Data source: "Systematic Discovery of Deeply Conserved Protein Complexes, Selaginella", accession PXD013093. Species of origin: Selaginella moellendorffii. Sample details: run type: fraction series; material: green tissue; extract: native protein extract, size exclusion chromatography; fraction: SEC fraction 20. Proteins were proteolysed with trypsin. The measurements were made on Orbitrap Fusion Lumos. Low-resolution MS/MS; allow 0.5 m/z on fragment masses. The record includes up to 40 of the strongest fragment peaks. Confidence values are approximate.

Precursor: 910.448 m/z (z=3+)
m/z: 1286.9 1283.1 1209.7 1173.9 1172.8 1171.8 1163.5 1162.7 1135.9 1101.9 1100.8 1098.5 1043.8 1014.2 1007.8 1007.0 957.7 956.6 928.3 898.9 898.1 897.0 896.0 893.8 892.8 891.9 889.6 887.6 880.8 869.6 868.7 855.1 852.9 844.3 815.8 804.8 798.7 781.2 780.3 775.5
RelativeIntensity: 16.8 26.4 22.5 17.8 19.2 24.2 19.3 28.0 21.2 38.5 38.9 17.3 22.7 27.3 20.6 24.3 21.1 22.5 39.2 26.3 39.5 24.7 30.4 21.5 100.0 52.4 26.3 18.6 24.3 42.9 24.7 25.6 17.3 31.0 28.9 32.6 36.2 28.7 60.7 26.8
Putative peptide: AGLDTQLVFDIISNAAGSSWM[Oxidation]FVDR (very likely, 90%)
Modified residues: oxidation on M21
Share of listed intensity explained: 31%
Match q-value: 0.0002
Neutral mass: 2728.322 Da
Stretches of unproven order: A1-V8, F9-I12, S13-A15, W20-R25
Peak assignments: {"b15^2": 780.3, "y6": 869.6, "y9": 1100.8, "b8": 798.7, "b17^2": 844.3, "b16^2": 815.8, "y10": 1171.8, "y8 or b10-NH3": 1043.8, "y7": 956.6, "y10+i": 1172.8, "b18^2": 887.6, "b12": 1286.9}